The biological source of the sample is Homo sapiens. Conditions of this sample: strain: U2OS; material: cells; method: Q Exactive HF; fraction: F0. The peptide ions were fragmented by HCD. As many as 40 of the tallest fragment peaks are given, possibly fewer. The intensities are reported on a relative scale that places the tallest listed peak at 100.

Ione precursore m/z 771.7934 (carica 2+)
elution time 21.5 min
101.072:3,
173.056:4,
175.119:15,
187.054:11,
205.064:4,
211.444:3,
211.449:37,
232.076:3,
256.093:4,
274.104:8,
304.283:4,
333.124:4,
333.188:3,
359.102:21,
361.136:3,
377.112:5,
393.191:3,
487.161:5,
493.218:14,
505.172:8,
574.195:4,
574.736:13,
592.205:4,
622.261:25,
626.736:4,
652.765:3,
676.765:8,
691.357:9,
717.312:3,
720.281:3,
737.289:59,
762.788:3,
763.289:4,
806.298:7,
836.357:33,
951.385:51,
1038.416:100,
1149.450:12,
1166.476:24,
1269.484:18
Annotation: y1 +R (175.119) | y3 +SA (333.188) | y4 +C[+57.0215] (493.218) | y5 +E (622.261) | y6 +D (737.289) | y7 +V (836.357) | y8 +D (951.385) | y9 +S (1038.416) | y10 +Q (1166.476) | b3 +DTC[+57.0215] (377.112) | b4 +Q (505.172) | b5 +S (592.205) | b7 +DV (806.298) | y10-NH3 (1149.450) | y10-H2O^2+ (574.736) | b3-H2O (359.102) | b4-H2O (487.161) | b5-H2O (574.195) | precursor-H2O^2+ (762.788) | immonium Q (101.072) | precursor-H2O^2+ isotope (763.289)
Rank 1: DTC[+57.0215]QSDVDEC[+57.0215]SAR [99%]
Formula: C56H91N19O28S2; Precursor error: +0.0 ppm; Cleavages seen: 9 of 12; Protein: Epidermal growth factor-like protein 7 (EGFL7, Q9UHF1); Taxon: Homo sapiens; Precursor neutral mass: 1541.572 Da; Residues whose order the peaks leave open: D1-C3, S11-A12